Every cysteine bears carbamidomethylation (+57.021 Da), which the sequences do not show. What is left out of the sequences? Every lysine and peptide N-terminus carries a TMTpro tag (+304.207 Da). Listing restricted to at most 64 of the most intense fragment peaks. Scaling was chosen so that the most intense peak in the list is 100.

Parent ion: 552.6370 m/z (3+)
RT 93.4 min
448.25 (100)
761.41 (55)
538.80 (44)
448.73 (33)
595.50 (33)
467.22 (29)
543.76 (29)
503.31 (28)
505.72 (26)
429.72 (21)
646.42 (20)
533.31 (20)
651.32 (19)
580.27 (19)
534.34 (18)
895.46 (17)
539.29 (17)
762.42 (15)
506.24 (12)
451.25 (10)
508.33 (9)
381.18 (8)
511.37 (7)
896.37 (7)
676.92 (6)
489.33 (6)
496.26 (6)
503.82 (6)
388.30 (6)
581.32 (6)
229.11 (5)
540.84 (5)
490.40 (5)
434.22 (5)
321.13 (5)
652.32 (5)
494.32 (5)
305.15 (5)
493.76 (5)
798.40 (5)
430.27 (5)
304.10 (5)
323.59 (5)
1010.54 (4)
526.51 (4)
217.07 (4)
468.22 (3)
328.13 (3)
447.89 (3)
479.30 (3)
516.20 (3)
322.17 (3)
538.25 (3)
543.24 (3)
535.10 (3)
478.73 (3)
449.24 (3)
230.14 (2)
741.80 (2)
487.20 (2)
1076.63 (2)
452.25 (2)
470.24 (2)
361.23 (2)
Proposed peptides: {"EVLDPFALYER": "99%"}
PTMs: only the fixed ones | Chemical formula: C71[13C]7H119N15[15N]2O22 | Cleavages seen: 9 of 10 | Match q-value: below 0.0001 | Protein: 2-oxoadipate dioxygenase/decarboxylase (KY5_7873c, A0A291QME2) | Residues: 408-418 | Protein's organism: Streptomyces formicae | Stretches of unproven order: E10-R11
Peak labels: {"y2": 304.10, "b4^2": 381.18, "b5^2": 429.72, "b1": 434.22, "y7^2": 448.25, "y3": 467.22, "y3 isotope": 468.22, "b6^2": 503.31, "y8^2": 505.72, "b2": 533.31, "b7^2": 538.80, "y4": 580.27, "y4 isotope": 581.32, "b8^2": 595.50, "b3": 646.42, "y5": 651.32, "y5 isotope": 652.32, "b9^2": 676.92, "b4": 761.41, "b4 isotope": 762.42, "y6": 798.40, "y7": 895.46, "y7 isotope": 896.37, "y8": 1010.54, "b7": 1076.63}

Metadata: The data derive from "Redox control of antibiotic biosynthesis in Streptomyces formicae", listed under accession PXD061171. Sample source (organism): Streptomyces formicae. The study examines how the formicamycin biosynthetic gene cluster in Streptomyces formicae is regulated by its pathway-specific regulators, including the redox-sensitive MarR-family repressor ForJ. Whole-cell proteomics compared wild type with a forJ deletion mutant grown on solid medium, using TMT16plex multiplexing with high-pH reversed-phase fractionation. Sample conditions: material: whole-cell biomass; medium: SFM agar; time: 5 days growth. The enzyme used for digestion was trypsin. Instrument = Orbitrap Eclipse; fragmentation = CID. Fragment masses are of low resolution, good to about 0.5 m/z.